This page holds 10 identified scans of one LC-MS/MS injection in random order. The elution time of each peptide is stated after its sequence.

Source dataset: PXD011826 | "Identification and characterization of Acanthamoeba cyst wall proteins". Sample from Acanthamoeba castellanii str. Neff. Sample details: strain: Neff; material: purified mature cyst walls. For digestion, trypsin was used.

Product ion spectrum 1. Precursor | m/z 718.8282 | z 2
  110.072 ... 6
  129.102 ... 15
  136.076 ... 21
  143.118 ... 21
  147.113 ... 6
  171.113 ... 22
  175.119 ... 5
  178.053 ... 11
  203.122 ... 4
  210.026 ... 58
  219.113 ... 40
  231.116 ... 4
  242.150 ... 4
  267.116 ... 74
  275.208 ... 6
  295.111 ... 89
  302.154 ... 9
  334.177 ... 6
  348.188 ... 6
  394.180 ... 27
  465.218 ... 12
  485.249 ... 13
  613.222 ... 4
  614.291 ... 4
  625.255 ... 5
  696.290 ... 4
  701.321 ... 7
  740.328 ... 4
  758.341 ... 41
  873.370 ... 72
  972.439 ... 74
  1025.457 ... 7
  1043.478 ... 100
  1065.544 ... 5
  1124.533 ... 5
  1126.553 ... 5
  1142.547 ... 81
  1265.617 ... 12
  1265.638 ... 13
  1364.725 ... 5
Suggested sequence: YMVAVDGSEHSNK 0.99
Peak labels: 110.07 immonium H, 129.10 y1-H2O, 136.08 immonium Y, 143.12 int VA-CO, 147.11 y1, 171.11 int VA, 203.12 int MV-CO, 231.12 int MV, 267.12 a2, 295.11 b2, 302.15 int MVA, 348.19 y3, 394.18 b3, 465.22 b4, 485.25 y4, 614.29 y5, 701.32 y6, 740.33 y7-H2O, 758.34 y7, 873.37 y8, 972.44 y9, 1025.46 y10-H2O, 1043.48 y10, 1124.53 y11-H2O, 1142.55 y11
Recorded at 16.8 min

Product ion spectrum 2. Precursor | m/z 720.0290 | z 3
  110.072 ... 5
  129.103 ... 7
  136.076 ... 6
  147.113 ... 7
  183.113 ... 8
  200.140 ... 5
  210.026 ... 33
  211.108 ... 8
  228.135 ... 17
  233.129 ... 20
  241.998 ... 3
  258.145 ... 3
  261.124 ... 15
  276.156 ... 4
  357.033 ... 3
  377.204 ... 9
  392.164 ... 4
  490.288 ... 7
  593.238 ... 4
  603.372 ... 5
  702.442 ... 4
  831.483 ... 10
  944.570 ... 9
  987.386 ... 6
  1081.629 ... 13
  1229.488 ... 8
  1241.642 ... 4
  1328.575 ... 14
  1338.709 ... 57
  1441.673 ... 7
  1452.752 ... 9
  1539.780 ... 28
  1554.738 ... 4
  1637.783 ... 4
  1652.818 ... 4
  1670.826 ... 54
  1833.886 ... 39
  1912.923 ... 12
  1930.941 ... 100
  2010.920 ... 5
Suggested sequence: INPYMSNPC(+57.02)HIEVILTEK 0.99
Peak labels: 110.07 immonium H, 129.10 y1-H2O, 136.08 immonium Y, 147.11 y1, 200.14 a2, 211.11 b2-NH3, 228.14 b2, 233.13 int PY-CO, 258.15 y2-H2O, 261.12 int PY, 276.16 y2, 377.20 y3, 392.16 int PYM, 490.29 y4, 593.24 int PYMSN, 603.37 y5, 702.44 y6, 831.48 y7, 944.57 y8, 1081.63 y9, 1338.71 y11, 1452.75 y12, 1539.78 y13, 1652.82 y14-H2O, 1670.83 y14, 1833.89 y15, 1912.92 y16-H2O, 1930.94 y16
Recorded at 29.6 min

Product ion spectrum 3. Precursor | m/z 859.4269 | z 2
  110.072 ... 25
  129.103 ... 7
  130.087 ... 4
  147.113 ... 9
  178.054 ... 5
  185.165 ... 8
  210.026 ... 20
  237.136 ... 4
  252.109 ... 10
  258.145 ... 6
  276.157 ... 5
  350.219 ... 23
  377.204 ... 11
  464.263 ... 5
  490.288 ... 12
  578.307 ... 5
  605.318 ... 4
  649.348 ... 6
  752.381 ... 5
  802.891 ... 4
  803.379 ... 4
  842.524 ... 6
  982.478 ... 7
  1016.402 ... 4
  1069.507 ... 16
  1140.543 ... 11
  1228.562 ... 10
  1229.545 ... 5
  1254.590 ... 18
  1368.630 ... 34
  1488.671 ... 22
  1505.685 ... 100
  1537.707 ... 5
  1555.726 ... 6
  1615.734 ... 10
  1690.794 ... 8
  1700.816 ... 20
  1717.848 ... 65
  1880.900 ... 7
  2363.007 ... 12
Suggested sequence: IVHNNASTEFDLTEK 0.99
Peak labels: 110.07 immonium H, 129.10 y1-H2O, 130.09 y1-NH3, 147.11 y1, 185.17 a2, 237.14 int VH, 252.11 int HN, 258.15 y2-H2O, 276.16 y2, 350.22 b3, 377.20 y3, 464.26 b4, 490.29 y4, 578.31 b5, 605.32 y5, 649.35 b6, 752.38 y6, 802.89 y14^2, 982.48 y8, 1069.51 y9, 1140.54 y10, 1228.56 b11, 1254.59 y11, 1368.63 y12, 1488.67 y13-NH3, 1505.69 y13, 1717.85 precursor
Recorded at 21.1 min

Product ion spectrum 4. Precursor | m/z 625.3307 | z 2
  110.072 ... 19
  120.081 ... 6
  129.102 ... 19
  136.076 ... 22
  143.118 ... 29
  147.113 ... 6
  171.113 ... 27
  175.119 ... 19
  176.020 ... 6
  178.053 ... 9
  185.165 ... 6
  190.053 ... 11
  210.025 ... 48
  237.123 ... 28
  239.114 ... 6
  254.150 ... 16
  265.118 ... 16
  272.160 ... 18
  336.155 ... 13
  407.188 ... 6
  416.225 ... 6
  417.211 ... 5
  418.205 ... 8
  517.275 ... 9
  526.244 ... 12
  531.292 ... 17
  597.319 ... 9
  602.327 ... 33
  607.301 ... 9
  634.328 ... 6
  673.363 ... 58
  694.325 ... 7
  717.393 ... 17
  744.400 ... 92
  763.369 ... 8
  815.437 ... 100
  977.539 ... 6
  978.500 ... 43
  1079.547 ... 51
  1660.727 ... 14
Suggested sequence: AVTYAAAALNER 0.99
Peak labels: 136.08 immonium Y, 143.12 a2, 171.11 b2, 175.12 y1, 237.12 int TY-CO, 254.15 b3-H2O, 265.12 int TY, 272.16 b3, 336.16 int TYA, 417.21 b4-H2O, 418.21 y3, 531.29 y4, 602.33 y5, 673.36 y6, 744.40 y7, 815.44 y8, 978.50 y9, 1079.55 y10
Recorded at 21.6 min

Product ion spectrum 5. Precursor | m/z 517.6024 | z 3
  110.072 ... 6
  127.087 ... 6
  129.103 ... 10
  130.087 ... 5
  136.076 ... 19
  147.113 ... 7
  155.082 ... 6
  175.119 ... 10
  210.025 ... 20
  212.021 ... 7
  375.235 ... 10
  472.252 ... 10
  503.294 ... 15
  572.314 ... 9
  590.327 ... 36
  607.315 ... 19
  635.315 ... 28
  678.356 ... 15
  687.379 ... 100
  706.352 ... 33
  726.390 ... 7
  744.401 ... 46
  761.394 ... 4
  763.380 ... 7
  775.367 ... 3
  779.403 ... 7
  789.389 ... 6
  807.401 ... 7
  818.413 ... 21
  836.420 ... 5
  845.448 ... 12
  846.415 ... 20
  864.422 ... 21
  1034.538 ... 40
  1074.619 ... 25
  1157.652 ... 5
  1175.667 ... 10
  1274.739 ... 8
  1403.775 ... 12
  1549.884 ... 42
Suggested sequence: VRDTYATGPSQTVR 0.99
Peak labels: 127.09 int GP-CO, 136.08 immonium Y, 155.08 int GP, 175.12 y1, 375.24 y3, 472.25 b4, 503.29 y4, 572.31 y5-H2O, 590.33 y5, 635.32 b5, 678.36 a6, 687.38 y6, 706.35 b6, 726.39 y7-H2O, 744.40 y7, 779.40 a7, 789.39 b7-H2O, 807.40 b7, 845.45 y8, 846.42 b8-H2O, 864.42 b8
Recorded at 15.2 min

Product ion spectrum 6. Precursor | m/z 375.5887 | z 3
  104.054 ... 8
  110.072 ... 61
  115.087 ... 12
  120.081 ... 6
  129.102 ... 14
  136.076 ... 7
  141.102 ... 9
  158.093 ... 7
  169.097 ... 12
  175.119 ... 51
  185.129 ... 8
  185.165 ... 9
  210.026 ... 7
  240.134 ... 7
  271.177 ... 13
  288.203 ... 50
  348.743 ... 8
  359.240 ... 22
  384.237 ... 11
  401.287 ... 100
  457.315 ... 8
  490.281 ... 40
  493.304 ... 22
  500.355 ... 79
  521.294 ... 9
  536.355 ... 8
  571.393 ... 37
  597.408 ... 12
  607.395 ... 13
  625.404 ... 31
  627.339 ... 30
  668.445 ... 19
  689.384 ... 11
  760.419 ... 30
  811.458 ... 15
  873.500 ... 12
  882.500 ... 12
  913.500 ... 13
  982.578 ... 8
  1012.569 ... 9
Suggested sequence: KKVTPAVIIR 0.99
Peak labels: 129.10 b2^2, 141.10 int PA-CO, 158.09 y1-NH3, 169.10 int PA, 175.12 y1, 271.18 y2-NH3, 288.20 y2, 401.29 y3, 457.32 b4, 500.36 y4, 536.36 b5-H2O, 571.39 y5, 597.41 a6, 607.40 b6-H2O, 625.40 b6, 668.45 y6
Likely also present: LNRHPAALHMAIR [z=4] - 359.24 y3, 384.24 b3, 490.28 y4, 521.29 b4, 627.34 y5, 689.38 b6, 760.42 b7, 811.46 y7, 882.50 y8
Recorded at 17.3 min

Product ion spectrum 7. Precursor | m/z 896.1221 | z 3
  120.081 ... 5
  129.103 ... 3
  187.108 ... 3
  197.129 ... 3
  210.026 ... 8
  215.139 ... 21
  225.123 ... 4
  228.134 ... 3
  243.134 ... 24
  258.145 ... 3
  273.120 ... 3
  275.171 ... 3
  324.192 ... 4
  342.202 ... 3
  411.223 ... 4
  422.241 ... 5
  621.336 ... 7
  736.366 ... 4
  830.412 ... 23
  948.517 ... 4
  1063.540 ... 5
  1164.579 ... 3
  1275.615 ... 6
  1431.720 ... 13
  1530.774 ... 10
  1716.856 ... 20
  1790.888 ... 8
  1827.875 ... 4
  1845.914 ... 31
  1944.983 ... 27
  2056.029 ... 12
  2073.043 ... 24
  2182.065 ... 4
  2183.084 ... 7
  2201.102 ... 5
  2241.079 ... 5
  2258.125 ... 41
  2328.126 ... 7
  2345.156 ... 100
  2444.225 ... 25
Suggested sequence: ELVSGQQVEWVRPDDLVDQAFQK 0.99
Peak labels: 120.08 immonium F, 129.10 y1-H2O, 187.11 int VS, 215.14 a2, 225.12 b2-H2O, 228.13 int QV, 243.13 b2, 258.15 y2-NH3, 273.12 int SGQ, 275.17 y2, 324.19 b3-H2O, 342.20 b3, 411.22 b4-H2O, 422.24 y3, 621.34 y5, 736.37 y6, 948.52 y8, 1063.54 y9, 1275.62 y11, 1431.72 y12, 1845.91 y15, 1944.98 y16, 2056.03 y17-NH3, 2073.04 y17, 2183.08 y18-H2O, 2201.10 y18, 2241.08 y19-NH3, 2258.13 y19, 2328.13 y20-NH3, 2345.16 y20, 2444.23 y21
Recorded at 33.3 min

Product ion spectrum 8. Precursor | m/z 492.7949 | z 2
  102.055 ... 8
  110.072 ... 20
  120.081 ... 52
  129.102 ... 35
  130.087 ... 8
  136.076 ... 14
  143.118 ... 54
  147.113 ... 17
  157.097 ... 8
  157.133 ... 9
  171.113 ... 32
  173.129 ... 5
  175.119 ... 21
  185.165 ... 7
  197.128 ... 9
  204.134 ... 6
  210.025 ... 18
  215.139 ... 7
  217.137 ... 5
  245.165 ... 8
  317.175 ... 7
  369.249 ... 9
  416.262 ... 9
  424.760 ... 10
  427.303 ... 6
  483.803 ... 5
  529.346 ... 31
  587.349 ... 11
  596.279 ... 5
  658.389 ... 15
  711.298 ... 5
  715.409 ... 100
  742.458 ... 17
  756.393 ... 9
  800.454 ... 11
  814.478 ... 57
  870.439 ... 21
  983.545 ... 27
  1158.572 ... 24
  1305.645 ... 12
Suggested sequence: GIVGEIIQR 0.99
Peak labels: 102.06 immonium E, 129.10 int VG-CO, 143.12 a2, 157.10 int VG, 171.11 b2, 175.12 y1, 416.26 y3, 529.35 y4, 658.39 y5, 715.41 y6, 814.48 y7
Recorded at 25.6 min

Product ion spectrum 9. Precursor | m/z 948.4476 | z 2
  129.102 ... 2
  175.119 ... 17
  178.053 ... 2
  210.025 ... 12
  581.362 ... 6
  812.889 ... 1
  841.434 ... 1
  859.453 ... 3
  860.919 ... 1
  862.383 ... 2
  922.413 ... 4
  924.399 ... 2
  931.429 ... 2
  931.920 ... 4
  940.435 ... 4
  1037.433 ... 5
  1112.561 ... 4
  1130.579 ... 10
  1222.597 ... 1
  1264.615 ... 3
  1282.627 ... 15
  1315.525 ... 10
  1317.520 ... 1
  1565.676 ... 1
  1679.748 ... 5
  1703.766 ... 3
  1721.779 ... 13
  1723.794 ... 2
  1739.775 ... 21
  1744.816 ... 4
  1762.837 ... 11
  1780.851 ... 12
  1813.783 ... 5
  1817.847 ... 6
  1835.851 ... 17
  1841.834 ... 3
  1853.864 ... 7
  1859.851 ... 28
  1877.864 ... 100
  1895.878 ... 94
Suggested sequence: DQYLMDRDYDLHRR 0.99
Peak labels: 175.12 y1, 581.36 y4, 841.43 y6-H2O, 859.45 y6, 922.41 b7, 1037.43 b8, 1112.56 y8-H2O, 1130.58 y8, 1315.53 b10, 1565.68 b12, 1703.77 b13-H2O, 1721.78 b13, 1762.84 y13-H2O, 1780.85 y13, 1895.88 precursor
Recorded at 19.9 min

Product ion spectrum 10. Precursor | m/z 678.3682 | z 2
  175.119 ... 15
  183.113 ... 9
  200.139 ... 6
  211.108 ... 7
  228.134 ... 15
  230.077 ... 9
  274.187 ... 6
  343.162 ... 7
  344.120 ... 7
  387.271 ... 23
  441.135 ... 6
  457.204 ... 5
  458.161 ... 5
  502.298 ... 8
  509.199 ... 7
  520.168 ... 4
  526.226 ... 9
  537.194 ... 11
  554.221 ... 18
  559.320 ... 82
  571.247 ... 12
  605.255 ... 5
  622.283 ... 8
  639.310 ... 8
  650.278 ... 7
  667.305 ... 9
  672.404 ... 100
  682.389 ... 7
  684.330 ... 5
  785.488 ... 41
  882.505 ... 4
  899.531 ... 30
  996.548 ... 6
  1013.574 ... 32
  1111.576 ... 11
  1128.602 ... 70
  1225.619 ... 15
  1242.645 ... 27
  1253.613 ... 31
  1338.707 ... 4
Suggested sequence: LNDNNLLGDLVR 0.99
Peak labels: 175.12 y1, 200.14 a2, 211.11 b2-NH3, 228.13 b2, 230.08 int ND, 274.19 y2, 343.16 b3, 344.12 int NDN, 387.27 y3, 457.20 b4, 458.16 int NDNN, 502.30 y4, 554.22 b5-NH3, 559.32 y5, 571.25 b5, 667.31 b6-NH3, 672.40 y6, 684.33 b6, 785.49 y7, 882.51 y8-NH3, 899.53 y8, 996.55 y9-NH3, 1013.57 y9, 1111.58 y10-NH3, 1128.60 y10, 1225.62 y11-NH3, 1242.65 y11
Recorded at 32.4 min